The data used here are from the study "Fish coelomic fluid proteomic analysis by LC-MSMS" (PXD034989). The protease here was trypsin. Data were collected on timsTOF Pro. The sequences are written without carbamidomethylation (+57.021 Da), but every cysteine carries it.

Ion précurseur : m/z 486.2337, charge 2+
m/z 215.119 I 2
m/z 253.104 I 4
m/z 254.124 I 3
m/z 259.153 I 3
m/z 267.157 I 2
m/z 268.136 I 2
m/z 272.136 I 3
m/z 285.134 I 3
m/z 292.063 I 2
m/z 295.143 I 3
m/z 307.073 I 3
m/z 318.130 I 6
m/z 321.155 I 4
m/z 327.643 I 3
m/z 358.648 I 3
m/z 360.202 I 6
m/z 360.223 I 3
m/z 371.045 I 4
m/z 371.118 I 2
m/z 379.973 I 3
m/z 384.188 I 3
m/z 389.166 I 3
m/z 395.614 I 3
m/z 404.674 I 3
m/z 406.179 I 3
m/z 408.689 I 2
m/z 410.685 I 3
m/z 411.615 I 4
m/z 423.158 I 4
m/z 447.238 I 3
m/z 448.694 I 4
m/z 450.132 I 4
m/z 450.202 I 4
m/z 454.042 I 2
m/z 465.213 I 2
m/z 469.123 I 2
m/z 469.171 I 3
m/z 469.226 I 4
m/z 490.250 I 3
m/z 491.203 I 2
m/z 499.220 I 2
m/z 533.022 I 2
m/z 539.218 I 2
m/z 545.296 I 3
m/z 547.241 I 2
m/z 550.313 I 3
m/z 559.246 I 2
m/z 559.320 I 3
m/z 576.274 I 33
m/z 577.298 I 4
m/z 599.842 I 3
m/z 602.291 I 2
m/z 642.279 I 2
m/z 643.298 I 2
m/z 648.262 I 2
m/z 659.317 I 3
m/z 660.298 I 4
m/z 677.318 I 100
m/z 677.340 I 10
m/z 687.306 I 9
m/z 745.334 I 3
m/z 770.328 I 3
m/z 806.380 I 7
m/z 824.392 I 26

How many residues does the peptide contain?
Number of residues: 9.

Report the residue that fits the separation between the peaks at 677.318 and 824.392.
The gap comes to 147.074. The residue that fits is phenylalanine (F), residue mass 147.068.

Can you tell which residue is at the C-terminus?
Arginine, i.e. R.

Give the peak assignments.
360.202 (y4), 576.274 (y6), 677.318 (y7), 824.392 (y8), 295.143 (b2), 272.136 (y3-NH3), 559.246 (y6-NH3), 659.317 (y7-H2O), 660.298 (y7-NH3), 806.380 (y8-H2O), 465.213 (b4-H2O), 318.130 (int TSE), 389.166 (int TSEA)

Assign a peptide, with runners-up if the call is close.
FFTSEAGGR
Chance of being right: 0.99